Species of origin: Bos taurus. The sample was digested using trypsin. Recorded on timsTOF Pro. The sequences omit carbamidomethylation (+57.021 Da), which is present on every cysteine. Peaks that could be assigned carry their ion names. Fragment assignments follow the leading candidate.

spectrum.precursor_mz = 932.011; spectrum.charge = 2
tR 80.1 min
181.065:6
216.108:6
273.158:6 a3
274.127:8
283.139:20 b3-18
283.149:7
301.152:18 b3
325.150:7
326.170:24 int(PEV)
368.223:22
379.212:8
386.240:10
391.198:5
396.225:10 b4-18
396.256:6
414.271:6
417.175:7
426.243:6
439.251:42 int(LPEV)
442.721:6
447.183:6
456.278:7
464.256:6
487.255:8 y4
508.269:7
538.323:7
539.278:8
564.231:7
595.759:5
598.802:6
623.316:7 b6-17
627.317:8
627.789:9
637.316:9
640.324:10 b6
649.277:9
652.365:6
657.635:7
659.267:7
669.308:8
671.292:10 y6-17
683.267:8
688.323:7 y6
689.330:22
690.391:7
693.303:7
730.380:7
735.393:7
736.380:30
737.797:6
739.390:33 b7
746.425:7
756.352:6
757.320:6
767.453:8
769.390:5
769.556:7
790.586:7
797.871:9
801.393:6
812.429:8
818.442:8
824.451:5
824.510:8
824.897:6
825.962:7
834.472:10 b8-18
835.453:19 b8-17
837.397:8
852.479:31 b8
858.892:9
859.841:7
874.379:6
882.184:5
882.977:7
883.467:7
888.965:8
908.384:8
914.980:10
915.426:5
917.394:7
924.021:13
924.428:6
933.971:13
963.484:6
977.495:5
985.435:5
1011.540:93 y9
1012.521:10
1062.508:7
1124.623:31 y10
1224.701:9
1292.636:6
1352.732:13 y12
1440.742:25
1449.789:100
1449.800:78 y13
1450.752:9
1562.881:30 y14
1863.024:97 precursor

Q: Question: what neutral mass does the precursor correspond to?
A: 1862.007 Da; that is (m/z − 1.00728) times 2.

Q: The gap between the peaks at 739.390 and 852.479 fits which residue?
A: The match is leucine or isoleucine (L/I): gap 113.089, residue mass 113.084.

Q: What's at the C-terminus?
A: Lysine [K].

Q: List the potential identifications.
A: VNSLPEVLPILNSNEPK
Estimated confidence: 0.99
Runners-up: none

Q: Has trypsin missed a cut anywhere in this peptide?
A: Count: 0.

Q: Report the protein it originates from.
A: Integrin alpha-6 (ITGA6, E1BFQ6), residues 636 to 652.

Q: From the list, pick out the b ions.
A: b3, b6, b7 and b8.